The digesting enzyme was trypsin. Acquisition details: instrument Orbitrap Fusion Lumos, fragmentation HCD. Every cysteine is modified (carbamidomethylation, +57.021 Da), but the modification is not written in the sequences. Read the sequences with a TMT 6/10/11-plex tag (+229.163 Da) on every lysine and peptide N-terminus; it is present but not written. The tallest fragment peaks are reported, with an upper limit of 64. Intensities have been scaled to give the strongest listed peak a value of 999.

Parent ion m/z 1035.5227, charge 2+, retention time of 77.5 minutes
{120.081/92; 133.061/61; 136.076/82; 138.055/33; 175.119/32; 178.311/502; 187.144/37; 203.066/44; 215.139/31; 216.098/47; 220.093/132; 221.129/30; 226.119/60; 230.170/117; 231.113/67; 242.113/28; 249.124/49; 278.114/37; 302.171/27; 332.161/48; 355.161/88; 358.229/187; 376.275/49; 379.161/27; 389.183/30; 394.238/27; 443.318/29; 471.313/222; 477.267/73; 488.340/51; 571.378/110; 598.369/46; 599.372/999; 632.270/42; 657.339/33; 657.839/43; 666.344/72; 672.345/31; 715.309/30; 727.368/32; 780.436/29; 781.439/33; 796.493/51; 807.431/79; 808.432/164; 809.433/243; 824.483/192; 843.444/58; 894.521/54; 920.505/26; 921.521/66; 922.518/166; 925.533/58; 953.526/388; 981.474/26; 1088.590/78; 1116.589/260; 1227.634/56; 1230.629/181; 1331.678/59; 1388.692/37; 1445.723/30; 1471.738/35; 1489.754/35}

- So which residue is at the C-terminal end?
  N, that is, asparagine.

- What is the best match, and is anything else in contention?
  QLQPQEYNTGTFTLSN
Estimated probability: 0.99
Other candidates: none in contention

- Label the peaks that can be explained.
  120.081 = F immonium, 133.061 = y1, 136.076 = Y immonium, 187.144 = internal TL-28, 203.066 = y2-17, 215.139 = internal TL, 216.098 = internal NT, 220.093 = y2, 221.129 = internal TF-28, 226.119 = internal QP, 230.170 = whole tag, 231.113 = internal TF-18, 249.124 = internal TF, 278.114 = internal YN, 302.171 = internal TLS, 355.161 = internal PQE, 358.229 = b1, 379.161 = internal YNT, 443.318 = a2, 471.313 = b2, 571.378 = a3, 599.372 = b3, 632.270 = internal PQEYN, 796.493 = a5, 824.483 = b5, 925.533 = a6, 953.526 = b6, 1088.590 = a7, 1116.589 = b7, 1230.629 = b8, 1331.678 = b9, 1388.692 = b10, 1471.738 = b11-18, 1489.754 = b11